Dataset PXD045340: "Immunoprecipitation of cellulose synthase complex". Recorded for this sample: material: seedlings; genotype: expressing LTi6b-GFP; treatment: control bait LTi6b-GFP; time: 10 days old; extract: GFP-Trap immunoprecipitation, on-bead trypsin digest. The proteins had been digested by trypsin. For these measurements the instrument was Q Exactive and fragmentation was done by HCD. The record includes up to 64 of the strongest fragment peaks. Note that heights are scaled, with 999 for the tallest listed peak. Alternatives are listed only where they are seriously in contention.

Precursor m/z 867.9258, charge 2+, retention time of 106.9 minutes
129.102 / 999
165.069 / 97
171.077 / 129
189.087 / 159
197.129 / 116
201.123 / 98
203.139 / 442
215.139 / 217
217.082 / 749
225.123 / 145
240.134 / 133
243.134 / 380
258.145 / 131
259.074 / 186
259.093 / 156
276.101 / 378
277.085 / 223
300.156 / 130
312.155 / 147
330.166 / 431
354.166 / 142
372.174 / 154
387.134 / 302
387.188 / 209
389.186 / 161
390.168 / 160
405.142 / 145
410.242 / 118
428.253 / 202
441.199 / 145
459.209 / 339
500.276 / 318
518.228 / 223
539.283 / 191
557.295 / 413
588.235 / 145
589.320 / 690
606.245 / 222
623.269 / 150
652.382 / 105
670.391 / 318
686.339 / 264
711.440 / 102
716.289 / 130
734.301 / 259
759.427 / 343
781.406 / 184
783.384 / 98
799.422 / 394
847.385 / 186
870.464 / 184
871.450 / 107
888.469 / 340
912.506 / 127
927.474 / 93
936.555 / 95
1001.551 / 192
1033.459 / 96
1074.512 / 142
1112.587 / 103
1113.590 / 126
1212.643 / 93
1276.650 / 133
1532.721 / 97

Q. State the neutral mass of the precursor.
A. The value is 1733.837 Da, the product of (m/z − 1.00728) and 2.

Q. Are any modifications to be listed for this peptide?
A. Yes; oxidation on M5.

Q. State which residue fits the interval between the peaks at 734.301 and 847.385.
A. Spacing 113.084 -> leucine or isoleucine (L/I), residue mass 113.084.

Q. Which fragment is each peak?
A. y2 +LA = 203.139, y5 +KEE = 589.320, y7 +GL = 759.427, y8 +E = 888.469, y9 +I = 1001.551, y11 +M(ox)Q = 1276.650, b2 +TD = 217.082, b3 +L = 330.166, b4 +E = 459.209, b5 +M(ox) = 606.245, b6 +Q = 734.301, b7 +I = 847.385, b9 +EG = 1033.459, b13 = 1532.721, y8-H2O = 870.464, y8-NH3 = 871.450, y10-NH3 = 1112.587, y11-CH4SO = 1212.643, b3-H2O = 312.155, b4-H2O = 441.199, b5-H2O = 588.235, b6-H2O = 716.289, b7-CH4SO = 783.384, a2 = 189.087, internal IEG = 300.156, internal EM(ox)Q-H2O = 387.134, internal KEE = 387.188, internal M(ox)QI = 389.186, internal LEM(ox) = 390.168, internal EM(ox)Q = 405.142, internal EGLK = 428.253, internal LKEE = 500.276, internal LEM(ox)Q = 518.228, y10-NH3 iso1 = 1113.590

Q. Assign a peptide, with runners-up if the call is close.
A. TDLEM(ox)QIEGLKEELA
Certainty: high

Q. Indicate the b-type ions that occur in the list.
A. b2, b3, b4, b5, b6, b7, b9 and b13.

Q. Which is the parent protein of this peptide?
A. Keratin, type I cytoskeletal 16 (KRT16, P08779, Homo sapiens), residues 235 to 249.

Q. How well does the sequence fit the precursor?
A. From the calculated m/z, 867.9269, an error of -1.3 ppm follows.

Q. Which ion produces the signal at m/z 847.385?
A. The peak at m/z 847.385 belongs to b7, i.e. the first 7 residues (TDLEMQI), charge 1+.